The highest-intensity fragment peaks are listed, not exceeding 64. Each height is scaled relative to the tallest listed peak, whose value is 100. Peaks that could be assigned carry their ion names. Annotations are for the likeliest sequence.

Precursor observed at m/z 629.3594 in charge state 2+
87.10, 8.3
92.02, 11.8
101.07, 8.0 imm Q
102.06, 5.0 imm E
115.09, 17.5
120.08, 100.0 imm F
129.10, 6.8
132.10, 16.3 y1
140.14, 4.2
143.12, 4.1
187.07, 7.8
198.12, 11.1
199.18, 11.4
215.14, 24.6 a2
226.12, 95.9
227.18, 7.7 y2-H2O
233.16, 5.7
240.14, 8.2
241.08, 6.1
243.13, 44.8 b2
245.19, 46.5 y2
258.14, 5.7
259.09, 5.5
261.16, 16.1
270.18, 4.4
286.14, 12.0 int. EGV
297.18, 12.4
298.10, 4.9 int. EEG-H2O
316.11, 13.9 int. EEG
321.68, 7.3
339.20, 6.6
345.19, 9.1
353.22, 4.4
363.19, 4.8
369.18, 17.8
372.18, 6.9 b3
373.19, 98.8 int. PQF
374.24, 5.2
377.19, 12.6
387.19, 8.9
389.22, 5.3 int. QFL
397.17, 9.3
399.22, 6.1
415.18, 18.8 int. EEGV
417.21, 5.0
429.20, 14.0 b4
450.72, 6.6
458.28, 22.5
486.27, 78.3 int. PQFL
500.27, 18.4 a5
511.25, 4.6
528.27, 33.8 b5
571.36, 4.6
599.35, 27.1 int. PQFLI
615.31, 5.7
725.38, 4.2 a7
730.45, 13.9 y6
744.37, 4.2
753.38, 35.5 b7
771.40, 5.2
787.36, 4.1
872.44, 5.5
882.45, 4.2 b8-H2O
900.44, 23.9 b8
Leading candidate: IEEGVPQFLIL
Match confidence: 0.99
Molecular formula: C60H96N12O17; Mass error: +2.1 ppm; Share of listed intensity explained: 62%; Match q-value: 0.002; Neutral mass: 1256.704 Da; Order not shown by the fragments: I1-E2, P6-Q7

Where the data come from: The sample was prepared from Sus scrofa domesticus. Sample details: material: decellularized heart extracellular matrix hydrogel. Proteins were digested with trypsin. Acquisition: HCD on Q Exactive HF.